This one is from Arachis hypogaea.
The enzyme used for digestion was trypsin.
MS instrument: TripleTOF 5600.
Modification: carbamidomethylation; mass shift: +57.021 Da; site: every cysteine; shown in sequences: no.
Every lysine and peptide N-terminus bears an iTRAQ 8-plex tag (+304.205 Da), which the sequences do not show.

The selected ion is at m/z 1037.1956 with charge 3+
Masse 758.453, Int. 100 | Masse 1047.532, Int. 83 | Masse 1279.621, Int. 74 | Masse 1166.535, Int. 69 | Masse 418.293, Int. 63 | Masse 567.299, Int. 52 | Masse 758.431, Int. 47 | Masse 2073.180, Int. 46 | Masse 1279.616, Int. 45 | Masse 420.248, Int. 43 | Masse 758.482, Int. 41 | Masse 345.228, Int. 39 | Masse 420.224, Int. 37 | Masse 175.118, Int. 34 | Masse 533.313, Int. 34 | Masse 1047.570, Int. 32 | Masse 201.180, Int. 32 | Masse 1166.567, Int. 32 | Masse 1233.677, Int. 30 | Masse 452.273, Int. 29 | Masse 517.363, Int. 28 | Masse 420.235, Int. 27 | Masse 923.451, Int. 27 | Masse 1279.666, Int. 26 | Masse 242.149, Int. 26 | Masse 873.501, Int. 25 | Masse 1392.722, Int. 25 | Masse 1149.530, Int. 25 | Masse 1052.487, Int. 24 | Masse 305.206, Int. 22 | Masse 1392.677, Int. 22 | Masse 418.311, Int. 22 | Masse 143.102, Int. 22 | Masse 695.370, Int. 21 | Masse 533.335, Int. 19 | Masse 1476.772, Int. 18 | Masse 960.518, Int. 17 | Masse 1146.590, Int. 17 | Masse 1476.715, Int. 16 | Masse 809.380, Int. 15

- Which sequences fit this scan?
  FDQNNENLIIQGDASVSSN(+0.98)GALQLTR 98%

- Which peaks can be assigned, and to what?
  175.118: y1 | 242.149: internal IQ | 452.273: b1 | 567.299: b2 | 695.370: b3 | 758.453: y7 | 923.451: b5 | 960.518: y9 | 1047.532: y10 | 1052.487: b6 | 1146.590: y11 | 1149.530: b7-NH3 | 1166.535: b7 | 1279.621: b8 | 1392.722: b9 | 1476.715: y15

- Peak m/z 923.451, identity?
  The ion at m/z 923.451 is b5, corresponding to the first 5 residues (FDQNN), charge 1+.

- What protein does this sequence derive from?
  Agglutinin (DS421_19g665300, A0A6B9VCJ7), residues 40 to 65.

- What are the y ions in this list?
  y1, y7, y9, y10, y11 and y15.